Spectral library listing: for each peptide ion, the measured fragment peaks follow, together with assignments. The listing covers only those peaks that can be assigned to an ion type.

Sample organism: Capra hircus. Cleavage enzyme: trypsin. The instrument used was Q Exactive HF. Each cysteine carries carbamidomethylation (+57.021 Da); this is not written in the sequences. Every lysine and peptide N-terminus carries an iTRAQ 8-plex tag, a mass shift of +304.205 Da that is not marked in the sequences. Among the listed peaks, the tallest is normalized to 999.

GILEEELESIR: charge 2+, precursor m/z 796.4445
102.06;182 "immonium E"
112.09;144 "immonium R-NH3"
158.09;210 "y(1)-NH3"
175.12;701 "y(1)"
243.13;189 "internal LE"
259.09;162 "internal EE"
288.20;124 "y(2)"
362.23;999 "b(1)"
375.23;381 "y(3)"
447.32;269 "a(2)"
475.32;386 "b(2)"
588.40;206 "b(3)"
617.36;394 "y(5)"
717.45;208 "b(4)"
746.41;278 "y(6)"
846.47;214 "b(5)"
875.44;243 "y(7)"
975.52;206 "b(6)"
1004.50;304 "y(8)"
1117.57;478 "y(9)"
1230.66;229 "y(10)"
Confidence in the match: 99%

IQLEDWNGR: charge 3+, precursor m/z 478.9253
101.07;698 "immonium Q"
102.06;348 "immonium E"
112.09;87 "immonium R-NH3"
158.09;119 "y(1)-NH3"
159.09;440 "immonium W"
175.12;220 "y(1)"
232.14;148 "y(2)"
329.16;148 "y(3)-NH3"
346.18;252 "y(3)"
390.30;136 "a(1)"
418.29;999 "b(1)"
532.26;641 "y(4)"
546.35;487 "b(2)"
647.29;330 "y(5)"
758.32;78 "y(6)-H2O"
776.33;224 "y(6)"
889.42;144 "y(7)"
Confidence in the match: 99%

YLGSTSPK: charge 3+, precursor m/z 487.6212
136.08;169 "immonium Y"
274.69;484 "y(2)++"
305.21;197 "tag ion"
440.28;167 "a(1)"
451.31;505 "y(1)"
468.27;999 "b(1)"
548.37;370 "y(2)"
553.36;79 "a(2)"
581.36;209 "b(2)"
638.38;197 "b(3)"
707.40;131 "b(4)-H2O"
725.41;48 "b(4)"
808.45;58 "b(5)-H2O"
Confidence in the match: 99%

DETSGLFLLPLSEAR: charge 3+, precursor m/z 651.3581
175.12;180 "y(1)"
183.15;251 "internal LP-CO"
211.14;126 "internal LP"
246.16;282 "y(2)"
336.69;77 "y(6)++"
420.24;287 "b(1)"
462.23;201 "y(4)"
549.28;168 "b(2)"
575.31;167 "y(5)"
655.34;88 "y(6)-NH3"
672.37;999 "y(6)"
737.36;73 "b(4)"
776.37;132 "b(5)-H2O"
785.45;209 "y(7)"
794.38;669 "b(5)"
879.47;223 "a(6)"
898.53;109 "y(8)"
907.46;585 "b(6)"
1026.54;73 "a(7)"
1054.53;240 "b(7)"
Confidence in the match: 99%